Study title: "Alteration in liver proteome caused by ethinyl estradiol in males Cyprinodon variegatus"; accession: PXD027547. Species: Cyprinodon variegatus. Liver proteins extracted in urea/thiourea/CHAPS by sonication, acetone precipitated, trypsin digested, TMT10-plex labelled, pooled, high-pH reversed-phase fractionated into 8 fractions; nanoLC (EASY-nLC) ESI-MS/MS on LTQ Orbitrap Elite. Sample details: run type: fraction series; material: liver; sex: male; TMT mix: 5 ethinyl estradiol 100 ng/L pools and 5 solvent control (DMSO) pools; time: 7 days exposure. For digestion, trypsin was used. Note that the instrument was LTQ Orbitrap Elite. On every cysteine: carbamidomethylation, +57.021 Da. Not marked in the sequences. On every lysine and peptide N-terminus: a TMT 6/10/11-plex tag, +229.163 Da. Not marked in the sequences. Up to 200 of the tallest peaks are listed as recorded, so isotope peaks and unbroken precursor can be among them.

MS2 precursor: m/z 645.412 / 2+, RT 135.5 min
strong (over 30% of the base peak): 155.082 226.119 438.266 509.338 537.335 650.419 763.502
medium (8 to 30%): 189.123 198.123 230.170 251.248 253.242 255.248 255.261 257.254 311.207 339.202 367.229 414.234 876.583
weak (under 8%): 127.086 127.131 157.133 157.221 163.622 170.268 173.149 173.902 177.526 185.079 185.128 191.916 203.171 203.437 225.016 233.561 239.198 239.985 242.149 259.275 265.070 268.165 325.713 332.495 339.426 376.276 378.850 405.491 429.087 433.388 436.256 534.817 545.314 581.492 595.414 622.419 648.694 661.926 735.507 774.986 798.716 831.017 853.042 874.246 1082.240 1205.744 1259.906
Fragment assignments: 127.086 [internal PG-CO]; 127.131 [tag reporter]; 155.082 [internal PG]; 157.133 [internal AL-CO]; 185.128 [internal AL]; 189.123 [y2]; 226.119 [internal PGA]; 230.170 [intact tag]; 242.149 [y3-H2O]; 268.165 [internal LPG]; 339.202 [internal LPGA]; 367.229 [b1]; 414.234 [y5]; 438.266 [b2]; 509.338 [a3]; 537.335 [b3]; 622.419 [a4]; 650.419 [b4]; 735.507 [a5]; 763.502 [b5]; 876.583 [b6]
Assignment: HAVLLLPGALG [almost certain]
PTMs: only the fixed ones
Formula: C58[13C]4H105N14[15N]O14
Species: Cyprinodon variegatus